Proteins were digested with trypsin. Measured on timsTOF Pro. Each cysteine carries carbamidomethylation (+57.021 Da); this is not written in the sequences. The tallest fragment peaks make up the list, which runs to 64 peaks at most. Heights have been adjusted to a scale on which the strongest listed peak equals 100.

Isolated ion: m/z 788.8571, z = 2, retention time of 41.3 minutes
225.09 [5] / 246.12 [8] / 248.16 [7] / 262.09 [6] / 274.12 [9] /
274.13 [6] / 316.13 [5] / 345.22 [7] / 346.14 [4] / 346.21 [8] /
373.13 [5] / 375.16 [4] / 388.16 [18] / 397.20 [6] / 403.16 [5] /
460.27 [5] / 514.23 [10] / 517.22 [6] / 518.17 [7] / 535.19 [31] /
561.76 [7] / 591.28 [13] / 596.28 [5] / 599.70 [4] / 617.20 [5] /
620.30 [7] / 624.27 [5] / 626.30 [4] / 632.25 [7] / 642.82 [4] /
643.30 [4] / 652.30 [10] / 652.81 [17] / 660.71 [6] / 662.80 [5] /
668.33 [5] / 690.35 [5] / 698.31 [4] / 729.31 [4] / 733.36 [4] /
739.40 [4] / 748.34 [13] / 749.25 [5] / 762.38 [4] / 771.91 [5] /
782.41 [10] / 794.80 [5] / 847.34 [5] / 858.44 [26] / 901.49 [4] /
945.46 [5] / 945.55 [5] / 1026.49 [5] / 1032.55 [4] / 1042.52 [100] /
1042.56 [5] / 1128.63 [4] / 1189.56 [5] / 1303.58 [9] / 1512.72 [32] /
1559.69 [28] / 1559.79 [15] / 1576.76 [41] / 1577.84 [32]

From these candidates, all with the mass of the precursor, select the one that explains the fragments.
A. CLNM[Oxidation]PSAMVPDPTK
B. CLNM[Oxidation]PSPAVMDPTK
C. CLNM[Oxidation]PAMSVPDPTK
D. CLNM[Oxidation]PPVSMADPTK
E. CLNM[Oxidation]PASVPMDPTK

Option B, CLNM[Oxidation]PSPAVMDPTK. b and y ions with a match: 12 for A, 14 for B, 11 for C, 12 for D and 12 for E.

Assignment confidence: near certain
Peak labels:
- 246.12: a2
- 248.16: y2
- 262.09: int. NM[Oxidation]
- 274.12: b2
- 345.22: y3
- 346.14: int. VMD
- 388.16: b3
- 514.23: int. PAVMD
- 518.17: b4-NH3
- 535.19: b4
- 591.28: y5
- 620.30: y12-CH4SO^2
- 632.25: b5
- 643.30: y12-H2O^2
- 652.30: y12^2
- 690.35: y6
- 858.44: y8
- 945.46: y9
- 1042.52: y10
- 1189.56: y11
- 1303.58: y12